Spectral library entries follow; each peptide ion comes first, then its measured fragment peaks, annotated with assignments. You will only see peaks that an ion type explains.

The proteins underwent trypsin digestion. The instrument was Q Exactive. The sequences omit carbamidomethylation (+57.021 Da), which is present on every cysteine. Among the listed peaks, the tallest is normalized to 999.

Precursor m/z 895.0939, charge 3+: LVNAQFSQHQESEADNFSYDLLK
185.165:999[a2] 213.160:364[b2] 120.081:235[immonium F] 327.203:207[b3] 147.113:189[y1]
110.072:188[immonium H] 260.197:164[y2] 101.072:162[immonium Q] 158.093:158[int NA-CO] 314.146:156[int NAQ]
129.102:147[y1-H2O] 373.281:127[y3] 738.403:123[y6] 130.087:119[y1-NH3] 186.088:108[int NA]
488.308:101[y4] 136.076:98[immonium Y] 214.119:96[int VN] 366.130:94[int SYD] 266.125:90[int QH]
200.103:82[int AQ] 651.372:77[y5] 999.517:76[y8] 285.156:58[int VNA] 223.108:56[int SY-CO]
398.240:50[b4] 513.198:50[int FSYD] 885.471:46[y7] 1114.541:42[y9] 242.186:40[y2-H2O]
1185.577:39[y10] 262.119:39[int NF] 1530.685:38[y13] 235.108:37[int FS] 279.098:37[int YD]
461.213:37[int NAQF] 479.214:34[int SYDL] 230.077:34[int DN] 216.098:33[int SQ] 217.082:33[int ES]
1401.650:32[y12] 234.124:32[int NF-CO] 201.123:32[int DL-CO] 392.182:31[int YDL] 229.118:28[int DL]
251.103:26[int SY] 102.055:18[immonium E]
Confidence: very high, 99%

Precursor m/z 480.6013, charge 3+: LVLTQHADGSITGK
185.165:999[a2] 110.072:432[immonium H] 204.135:379[y2] 129.102:354[y1-H2O] 305.182:344[y3]
147.113:230[y1] 213.160:224[b2] 130.087:180[y1-NH3] 748.384:176[y8] 101.071:157[immonium Q]
443.225:127[y9(2+)] 186.124:114[y2-H2O] 209.104:112[int HA] 885.443:109[y9] 677.346:106[y7]
562.320:92[y6] 498.744:75[y10-NH3(2+)] 187.144:63[int LT-CO] 197.129:60[int LT-H2O] 230.114:58[int TQ]
367.173:57[int TQH] 215.139:52[int LT] 324.131:45[int HAD] 498.250:45[y10-H2O(2+)] 557.779:43[y11(2+)]
187.108:43[y2-NH3] 181.108:40[int HA-CO] 287.171:32[y3-H2O] 418.267:31[y4] 867.439:28[y9-H2O]
266.125:26[int QH] 614.320:23[y12(2+)] 260.088:22[int DGS] 331.125:22[int ADGS] 101.108:21[immonium K]
438.209:20[int TQHA] 996.477:20[y10-NH3] 212.103:20[int TQ-H2O] 349.162:18[int TQH-H2O] 730.375:18[y8-H2O]
159.077:16[int TG] 505.297:15[y5] 337.162:15[int QHA] 242.077:15[int DGS-H2O] 238.130:15[int QH-CO]
381.152:14[int HADG] 434.220:12[y9-H2O(2+)]
Confidence: very high, 99%

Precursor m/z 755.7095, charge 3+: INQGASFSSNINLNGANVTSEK
228.134:999[b2] 464.236:887[y4] 120.081:802[immonium F] 919.449:727[y9] 805.404:672[y8]
200.140:612[a2] 243.109:610[int NQ] 363.187:595[y3] 1129.554:486[y11-NH3] 101.071:385[immonium Q]
677.347:354[y6] 147.113:338[y1] 1146.575:304[y11] 129.102:282[y1-H2O] 202.082:267[int SN]
211.108:261[b2-NH3] 371.168:260[int NQGA] 563.305:235[y5] 207.113:233[int SF-CO] 276.156:225[y2]
258.145:215[y2-H2O] 1032.537:212[y10] 186.088:206[int QG] 130.086:199[y1-NH3] 356.193:198[b3]
235.107:190[int SF] 300.132:180[int NQG] 342.178:170[int NIN] 315.166:169[int SNI] 357.152:159[int NGAN]
257.124:152[int QGA] 214.119:146[int NV] 186.124:139[int NV-CO] 902.420:131[y9-NH3] 297.156:130[int SNI-H2O]
129.066:128[int GA] 553.273:127[b6-H2O] 1006.453:127[b10] 484.252:125[b5] 172.072:124[int NG]
271.104:115[int SSN-H2O] 289.114:114[int SSN] 701.329:114[b7-NH3] 436.183:111[int FSSN] 402.199:110[int SSNI]
988.446:110[b10-H2O] 748.382:110[y7] 198.087:102[int GAS-H2O] 1242.643:99[y12-NH3] 339.167:91[b3-NH3]
413.214:91[b4] 446.227:86[y4-H2O] 216.098:60[int GAS] 304.130:59[int SFS-H2O] 363.166:59[int GASF]
396.187:57[b4-NH3] 322.140:54[int SFS]
Confidence: very high, 99%

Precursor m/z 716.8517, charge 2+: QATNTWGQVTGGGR
731.380:999[y8] 917.460:646[y9] 447.231:500[y5] 155.082:473[int AT-H2O] 172.108:403[a2]
216.098:351[int TN] 182.093:346[b2-H2O] 346.184:319[y4] 200.103:306[b2] 546.300:285[y6]
1018.508:256[y10] 1233.601:241[y12] 183.077:208[b2-NH3] 1132.552:208[y11] 101.072:195[a1]
283.141:190[b3-H2O] 175.119:181[y1] 284.125:180[b3-NH3] 499.215:173[b5-NH3] 198.088:160[int TN-H2O]
159.092:160[immonium W] 674.359:155[y7] 158.092:137[y1-NH3] 186.088:130[int GQ] 317.146:110[int TNT]
299.135:96[int TNT-H2O] 708.346:93[precursor-H2O(2+) 13C] 707.844:91[precursor-H2O(2+)] 272.136:90[y3-NH3] 329.157:85[y4-NH3]
289.162:85[y3] 714.352:81[y8-NH3] 1216.572:74[y12-NH3] 173.092:68[int AT] 112.087:68[immonium R-NH3]
1115.521:68[y11-NH3] 201.124:67[int VT] 301.150:66[b3] 900.434:65[y9-NH3] 398.167:64[b4-NH3]
397.184:62[b4-H2O] 215.114:60[y2-NH3] 188.103:60[int TN-CO] 430.204:57[y5-NH3] 288.135:57[int TW]
260.139:33[int TW-CO]
Confidence: very high, 99%

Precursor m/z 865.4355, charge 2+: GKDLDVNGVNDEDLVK
129.103:999[y1-H2O] 186.124:451[b2] 301.151:445[b3] 147.113:395[y1] 283.141:252[b3-H2O]
130.087:233[y1-NH3] 246.182:199[y2] 474.148:178[int NDED] 529.263:173[b5] 1102.541:172[y10]
414.235:169[b4] 344.146:165[int DLD] 988.495:156[y9] 201.124:153[int DL-CO] 832.405:138[y7]
229.119:135[int DL] 169.098:106[b2-NH3] 603.336:106[y5] 474.293:103[y4] 359.266:103[y3]
1316.634:91[y12] 628.331:85[b6] 386.240:85[a4] 386.168:85[int DVNG] 271.141:83[int VNG]
1201.610:76[y11] 230.077:69[int ND] 718.361:59[y6] 360.105:59[int DED] 1371.603:58[b13]
245.077:55[int DE] 511.254:54[b5-H2O] 359.120:52[int NDE] 1085.512:49[y10-NH3] 357.213:46[int KDL]
214.119:43[int VN] 172.072:40[int NG] 600.334:39[a6] 742.372:39[b7] 358.161:37[int EDL]
585.324:36[y5-H2O] 443.214:35[int DLDV] 473.189:35[int DEDL] 610.321:34[b6-H2O] 1544.741:32[y14]
898.462:31[b9] 168.113:30[b2-H2O] 397.208:30[b4-NH3] 442.229:27[int LDVN] 244.130:27[int KD]
385.184:23[int NGVN] 396.225:18[b4-H2O] 284.125:18[b3-NH3]
Confidence: very high, 99%

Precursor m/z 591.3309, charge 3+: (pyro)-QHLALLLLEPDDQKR
433.220:999[b4] 546.303:981[b5] 758.379:840[y6] 175.119:725[y1] 249.098:669[b2]
659.388:546[b6] 102.056:449[immonium E] 362.182:445[b3] 379.693:345[y6(2+)] 431.273:314[y3]
221.104:251[a2] 661.331:224[y5] 158.092:208[y1-NH3] 518.309:168[a5] 101.072:151[immonium Q]
1000.502:142[y8] 887.422:135[y7] 298.213:116[int LAL] 328.113:99[int PDD]
Confidence: very high, 99%